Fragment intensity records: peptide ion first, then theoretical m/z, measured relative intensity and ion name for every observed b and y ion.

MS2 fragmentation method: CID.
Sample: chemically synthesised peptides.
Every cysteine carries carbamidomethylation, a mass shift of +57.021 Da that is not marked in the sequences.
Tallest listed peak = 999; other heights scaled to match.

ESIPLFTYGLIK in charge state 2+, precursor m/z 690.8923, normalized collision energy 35
<peaks>
260.197 : 20 y(2)+
330.166 : 50 b(3)+
373.281 : 20 y(3)+
430.302 : 60 y(4)+
526.313 : 689 y(9)++
540.303 : 20 b(5)+
582.855 : 120 y(10)++
593.366 : 90 y(5)+
841.482 : 260 y(7)+
954.566 : 30 y(8)+
1051.619 : 999 y(9)+
1164.703 : 20 y(10)+
</peaks>

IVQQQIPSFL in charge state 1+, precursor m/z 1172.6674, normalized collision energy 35
<peaks>
463.255 : 50 y(4)+
469.277 : 20 b(4)+
576.339 : 50 y(5)+
597.336 : 140 b(5)+
704.398 : 20 y(6)+
710.420 : 999 b(6)+
807.472 : 10 b(7)+
832.456 : 30 y(7)+
894.504 : 30 b(8)+
960.515 : 60 y(8)+
1041.573 : 519 b(9)+
</peaks>

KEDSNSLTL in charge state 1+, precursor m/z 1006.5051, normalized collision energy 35
<peaks>
373.172 : 40 b(3)+
460.204 : 30 b(4)+
547.309 : 30 y(5)+
574.247 : 110 b(5)+
634.341 : 40 y(6)+
661.279 : 110 b(6)+
749.368 : 20 y(7)+
774.363 : 999 b(7)+
875.411 : 829 b(8)+
878.410 : 40 y(8)+
</peaks>

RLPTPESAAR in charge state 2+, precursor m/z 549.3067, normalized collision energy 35
<peaks>
175.119 : 180 y(1)+
246.156 : 10 y(2)+
270.192 : 140 b(2)+
315.664 : 50 y(6)++
317.193 : 20 y(3)+
366.188 : 10 y(7)++
367.245 : 10 b(3)+
391.214 : 20 b(7)++
404.225 : 759 y(4)+
414.714 : 50 y(8)++
426.732 : 30 b(8)++
462.251 : 40 b(9)++
468.293 : 230 b(4)+
471.256 : 30 y(9)++
533.268 : 40 y(5)+
565.346 : 20 b(5)+
630.321 : 280 y(6)+
694.388 : 679 b(6)+
731.368 : 50 y(7)+
781.420 : 120 b(7)+
828.421 : 999 y(8)+
852.457 : 230 b(8)+
923.495 : 460 b(9)+
941.505 : 549 y(9)+
</peaks>

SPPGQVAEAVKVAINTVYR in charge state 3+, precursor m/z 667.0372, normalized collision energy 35
<peaks>
532.790 : 20 b(11)++
566.293 : 10 b(6)+
582.325 : 20 b(12)++
617.369 : 30 y(11)++
652.341 : 40 y(5)+
681.891 : 10 y(12)++
717.409 : 40 y(13)++
765.425 : 20 y(6)+
766.373 : 30 b(8)+
831.465 : 20 b(17)++
836.462 : 30 y(7)+
837.410 : 20 b(9)+
859.483 : 90 y(16)++
908.010 : 999 y(17)++
935.531 : 20 y(8)+
936.479 : 30 b(10)+
</peaks>